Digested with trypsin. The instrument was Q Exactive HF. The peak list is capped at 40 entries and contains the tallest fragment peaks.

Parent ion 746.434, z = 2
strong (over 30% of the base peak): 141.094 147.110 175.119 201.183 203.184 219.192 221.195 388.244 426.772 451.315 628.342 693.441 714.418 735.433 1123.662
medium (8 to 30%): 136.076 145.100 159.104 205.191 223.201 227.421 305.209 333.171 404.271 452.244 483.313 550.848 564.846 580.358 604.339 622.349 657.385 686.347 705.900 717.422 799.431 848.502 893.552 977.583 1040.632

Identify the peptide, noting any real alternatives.
* (itraq8)-M(ox)FSLIEK(itraq8) - secure

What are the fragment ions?
305.209  cleaved tag
451.315  y1
452.244  b1
580.358  y2
622.349  b3-CH4SO
686.347  b3
693.441  y3
735.433  b4-CH4SO
799.431  b4
893.552  y5
1040.632  y6